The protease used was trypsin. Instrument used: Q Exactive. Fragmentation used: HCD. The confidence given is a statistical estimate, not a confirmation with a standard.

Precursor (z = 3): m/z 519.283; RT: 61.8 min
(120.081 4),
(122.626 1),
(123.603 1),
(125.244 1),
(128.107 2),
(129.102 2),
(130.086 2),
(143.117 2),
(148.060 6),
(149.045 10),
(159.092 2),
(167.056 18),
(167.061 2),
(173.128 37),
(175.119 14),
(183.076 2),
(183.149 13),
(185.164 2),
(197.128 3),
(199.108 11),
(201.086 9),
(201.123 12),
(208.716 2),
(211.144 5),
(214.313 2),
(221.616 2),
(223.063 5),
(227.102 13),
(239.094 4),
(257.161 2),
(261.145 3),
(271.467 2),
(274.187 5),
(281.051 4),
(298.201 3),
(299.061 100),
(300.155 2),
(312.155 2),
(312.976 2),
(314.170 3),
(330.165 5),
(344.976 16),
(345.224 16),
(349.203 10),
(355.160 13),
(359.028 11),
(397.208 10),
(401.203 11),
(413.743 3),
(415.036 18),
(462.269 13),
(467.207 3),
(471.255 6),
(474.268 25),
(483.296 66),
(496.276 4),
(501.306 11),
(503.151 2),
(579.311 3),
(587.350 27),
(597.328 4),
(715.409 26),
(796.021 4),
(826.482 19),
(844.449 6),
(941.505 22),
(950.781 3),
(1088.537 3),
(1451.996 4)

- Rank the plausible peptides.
  TVEALTPEQLEAVR (prob. 99%)

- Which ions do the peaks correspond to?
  {"a2": 173.13, "y5": 587.35, "y6": 715.41, "y4": 474.27, "y8": 941.51, "y3": 345.22, "y1": 175.12, "int. PEQ": 355.16, "b2": 201.12, "b4": 401.20, "y6-H2O++": 349.20, "y8++": 471.26, "y7": 844.45, "y2": 274.19, "b3": 330.17, "b6-H2O": 597.33, "b5-H2O": 496.28, "int. EAL": 314.17, "y2-NH3": 257.16, "int. VEA": 300.16, "b3-H2O": 312.16}

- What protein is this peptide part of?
  LTXXQ motif family protein (THSYN_02315, A0A2K8U2U6), residues 127 to 140.